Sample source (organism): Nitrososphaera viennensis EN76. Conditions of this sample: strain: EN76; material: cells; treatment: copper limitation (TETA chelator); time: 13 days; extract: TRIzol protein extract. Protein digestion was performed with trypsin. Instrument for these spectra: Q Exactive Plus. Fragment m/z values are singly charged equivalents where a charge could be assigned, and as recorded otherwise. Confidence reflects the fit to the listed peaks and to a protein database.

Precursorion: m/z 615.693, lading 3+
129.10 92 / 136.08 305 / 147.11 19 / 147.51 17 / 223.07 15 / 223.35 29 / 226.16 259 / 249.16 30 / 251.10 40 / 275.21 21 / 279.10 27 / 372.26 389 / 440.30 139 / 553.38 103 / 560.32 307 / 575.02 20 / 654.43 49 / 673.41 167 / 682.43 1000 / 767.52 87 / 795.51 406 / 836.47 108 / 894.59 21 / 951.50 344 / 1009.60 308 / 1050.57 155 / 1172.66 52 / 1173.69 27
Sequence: RLGILEIVDYIGMPKK
ID confidence: 99%
Intensity explained: 96%
Cleavages seen: 11 of 15
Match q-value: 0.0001
Protein match: Uncharacterized protein (NVIE_017240, A0A060HKI6)
Residues: 47-62
Taxon: Nitrososphaera viennensis
Observed mass: 1844.057 Da
Fragment assignments: y1-H2O = 129.10; Imm-Y = 136.08; y1 = 147.11; int. PK = 226.16; int. DY-CO = 251.10; y2 = 275.21; int. DY = 279.10; y3 = 372.26; b4 = 440.30; b5 = 553.38; y5 = 560.32; a6 = 654.43; y6 = 673.41; b6 = 682.43; a7 = 767.52; b7 = 795.51; y7 = 836.47; y8 = 951.50; b9 = 1009.60; y9 = 1050.57; b10 = 1172.66